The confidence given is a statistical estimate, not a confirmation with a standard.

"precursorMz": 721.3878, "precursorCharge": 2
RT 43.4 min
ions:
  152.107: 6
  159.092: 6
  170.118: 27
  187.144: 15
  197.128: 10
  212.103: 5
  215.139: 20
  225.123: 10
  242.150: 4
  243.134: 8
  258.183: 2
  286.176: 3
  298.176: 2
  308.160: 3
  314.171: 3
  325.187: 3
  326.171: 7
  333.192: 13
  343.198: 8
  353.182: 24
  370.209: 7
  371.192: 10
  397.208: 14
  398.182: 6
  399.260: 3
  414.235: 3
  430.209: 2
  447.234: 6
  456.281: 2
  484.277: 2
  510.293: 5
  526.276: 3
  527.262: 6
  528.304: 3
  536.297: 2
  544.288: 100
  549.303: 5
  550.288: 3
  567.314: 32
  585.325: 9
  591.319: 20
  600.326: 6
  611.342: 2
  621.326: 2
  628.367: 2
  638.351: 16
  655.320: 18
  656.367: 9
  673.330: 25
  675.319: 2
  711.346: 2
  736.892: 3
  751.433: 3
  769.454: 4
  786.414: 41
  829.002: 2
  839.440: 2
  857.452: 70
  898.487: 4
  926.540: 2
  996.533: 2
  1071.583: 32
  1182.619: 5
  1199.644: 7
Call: ELQK(+86.04)ALEPNWK
Confidence: 90%
Chemical formula: C66H104N16O20
Monoisotopic mass: 1440.7613 Da
Precursor mass error: -0.2 ppm
Matched intensity: 81%
Precursor neutral mass: 1440.761 Da
What each peak is:
159.092	imm(W)
212.103	int PN
215.139	a2
225.123	b2-H2O
242.150	int LQ
243.134	b2
258.183	int K(+86.04)A-CO
286.176	int K(+86.04)A
314.171	int ALE
333.192	y2
343.198	a3
353.182	b3-H2O
371.192	b3
398.182	int PNW
399.260	int K(+86.04)AL
414.235	int QK(+86.04)A
430.209	y3-NH3
447.234	y3
456.281	int LQK(+86.04)
526.276	y4-H2O
527.262	y4-NH3
528.304	int K(+86.04)ALE
536.297	y8^2
544.288	y4
567.314	b4-H2O
585.325	b4
591.319	y9-H2O^2
600.326	y9^2
628.367	a5
638.351	b5-H2O
655.320	y5-H2O
656.367	b5
673.330	y5
751.433	b6-H2O
786.414	y6
839.440	y7-H2O
857.452	y7
898.487	b7
1071.583	y8
1182.619	y9-NH3
1199.644	y9

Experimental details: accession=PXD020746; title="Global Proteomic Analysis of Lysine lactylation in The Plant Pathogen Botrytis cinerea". Mycelia grown in YEPD, lysed in urea buffer, TCA/acetone precipitated, trypsin digested, high-pH reverse-phase fractionated, anti-lactyllysine immunoaffinity enriched; nanoLC C18 reversed-phase, Q Exactive Orbitrap data-dependent MS/MS. Conditions of this sample: organism: Botrytis cinerea; strain: B05.10; material: mycelium; genotype: wild type; medium: YEPD; extract: anti-lactyllysine enriched tryptic peptides. Protease used: trypsin. Spectra were recorded on Q Exactive HF using HCD fragmentation.